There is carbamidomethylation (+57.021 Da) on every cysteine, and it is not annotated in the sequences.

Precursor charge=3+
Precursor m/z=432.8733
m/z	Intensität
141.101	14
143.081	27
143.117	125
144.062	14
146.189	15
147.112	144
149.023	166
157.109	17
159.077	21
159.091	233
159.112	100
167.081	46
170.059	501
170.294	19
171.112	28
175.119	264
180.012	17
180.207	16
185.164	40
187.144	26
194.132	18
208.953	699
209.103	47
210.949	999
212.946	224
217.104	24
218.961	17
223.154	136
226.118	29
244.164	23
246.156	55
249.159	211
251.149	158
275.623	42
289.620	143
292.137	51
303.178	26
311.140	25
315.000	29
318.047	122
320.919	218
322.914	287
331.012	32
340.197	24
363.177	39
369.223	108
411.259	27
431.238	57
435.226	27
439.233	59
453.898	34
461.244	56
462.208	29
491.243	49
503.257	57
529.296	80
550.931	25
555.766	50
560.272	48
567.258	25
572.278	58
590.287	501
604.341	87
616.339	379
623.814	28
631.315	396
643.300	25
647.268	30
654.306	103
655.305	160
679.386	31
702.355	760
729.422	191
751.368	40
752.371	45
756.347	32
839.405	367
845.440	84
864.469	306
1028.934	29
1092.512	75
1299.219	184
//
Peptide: WEAAHAAEQQR
Confidence: very high
Also possible: none in contention
Mods: none | Formula: C55H81N19O18 | Monoisotopic mass: 1295.6007 Da | Mass error: -2.0 ppm | Matched intensity: 23% | Backbone bonds with an ion: 9 of 10 | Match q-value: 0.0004 | Taxon: Homo sapiens | Residues the ladder does not order: none
Fragment ions: y6 702.36, y5 631.32, y7 839.41, y1 175.12, imm W 159.09, y10-H2O 1092.51, y3 431.24, y10^2+ 555.77, y9^2+ 491.24, y4 560.27, y2 303.18, y1-H2O 157.11

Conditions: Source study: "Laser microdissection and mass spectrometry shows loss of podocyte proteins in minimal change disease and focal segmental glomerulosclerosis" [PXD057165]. Organism(s): Homo sapiens. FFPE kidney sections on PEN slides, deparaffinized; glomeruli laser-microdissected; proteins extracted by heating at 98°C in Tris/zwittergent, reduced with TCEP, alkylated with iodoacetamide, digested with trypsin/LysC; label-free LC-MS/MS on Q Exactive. Sample details: material: kidney glomeruli (laser-microdissected, FFPE biopsy); clinical group: control (time zero kidney transplant). Proteolytic enzyme: trypsin. The peptides were measured on Q Exactive.